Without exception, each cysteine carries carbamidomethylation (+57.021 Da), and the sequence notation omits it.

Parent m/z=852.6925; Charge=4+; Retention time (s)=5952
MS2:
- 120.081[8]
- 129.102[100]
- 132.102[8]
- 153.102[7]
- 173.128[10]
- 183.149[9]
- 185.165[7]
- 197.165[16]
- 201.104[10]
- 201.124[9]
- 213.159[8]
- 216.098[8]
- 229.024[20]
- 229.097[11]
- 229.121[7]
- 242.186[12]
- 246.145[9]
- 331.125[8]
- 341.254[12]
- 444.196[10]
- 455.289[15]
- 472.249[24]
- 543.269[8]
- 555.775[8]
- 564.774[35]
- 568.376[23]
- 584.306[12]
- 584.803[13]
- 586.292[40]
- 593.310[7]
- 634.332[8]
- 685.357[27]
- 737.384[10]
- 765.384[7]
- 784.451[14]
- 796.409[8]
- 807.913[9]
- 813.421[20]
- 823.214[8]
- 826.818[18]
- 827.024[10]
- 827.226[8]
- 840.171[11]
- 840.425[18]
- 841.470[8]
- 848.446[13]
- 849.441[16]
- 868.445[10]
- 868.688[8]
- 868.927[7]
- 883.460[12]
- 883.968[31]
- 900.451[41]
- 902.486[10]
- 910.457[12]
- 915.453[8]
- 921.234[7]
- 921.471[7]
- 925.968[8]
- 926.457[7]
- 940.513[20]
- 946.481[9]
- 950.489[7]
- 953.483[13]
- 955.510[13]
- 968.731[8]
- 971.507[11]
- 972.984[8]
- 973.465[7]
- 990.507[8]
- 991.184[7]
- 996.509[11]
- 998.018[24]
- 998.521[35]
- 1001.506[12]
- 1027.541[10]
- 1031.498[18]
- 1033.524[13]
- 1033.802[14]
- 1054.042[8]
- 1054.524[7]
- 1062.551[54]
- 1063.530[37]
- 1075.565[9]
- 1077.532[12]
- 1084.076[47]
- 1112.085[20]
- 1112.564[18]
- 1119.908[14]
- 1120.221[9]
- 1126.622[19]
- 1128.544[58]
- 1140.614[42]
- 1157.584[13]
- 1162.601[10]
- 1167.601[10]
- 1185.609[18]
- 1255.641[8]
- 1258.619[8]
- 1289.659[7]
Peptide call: KGVGIISEGNETVEDIAARLNIPMSQVNPREA
Certainty: very strong
PTMs: none
Chemical formula: C144H243N43O50S
Theoretical neutral mass: 3406.7515 Da
Error: -3.1 ppm
Protein: Sodium/potassium-transporting ATPase subunit alpha-2 (ATP1A2, P50993)
Position in protein: 626-657
Species: Homo sapiens
Neutral mass: 3406.741 Da
Order not fixed by the main ion series: K1-I5, S7-E8, A18-N21, P29-A32
Fragment matches:
173.128 internal IS-CO
201.124 internal IS
216.098 internal SQ
455.289 b5
472.249 y4
555.775 y10-H2O(2+)
564.774 y10(2+)
568.376 b6
584.306 b12-H2O(2+)
584.803 b12-NH3(2+)
586.292 y5
593.310 b12(2+)
634.332 b13-NH3(2+)
685.357 y6
784.451 b8
796.409 y7-NH3
813.421 y7
841.470 b9
848.446 y15(2+)
883.460 b18-H2O(2+)
883.968 y16(2+)
900.451 y8
940.513 y17(2+)
955.510 b10
998.018 y18(2+)
998.521 y18(2+) 13C
1031.498 y9
1054.042 y19-NH3(2+)
1062.551 y19(2+)
1075.565 b21-NH3(2+)
1084.076 b21(2+)
1112.085 y20(2+)
1128.544 y10
1140.614 b22(2+)
1162.601 y21(2+)
1167.601 b12-H2O
1185.609 b12
1289.659 b25-NH3(2+)

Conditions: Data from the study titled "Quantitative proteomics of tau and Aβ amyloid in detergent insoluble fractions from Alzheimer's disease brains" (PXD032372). The sample derives from Homo sapiens. Experimental condition: material: frontal cortex; clinical group: Alzheimer's disease. Peptides were produced with Lys-N as the protease. MS2 spectra: HCD, acquired on Orbitrap Eclipse.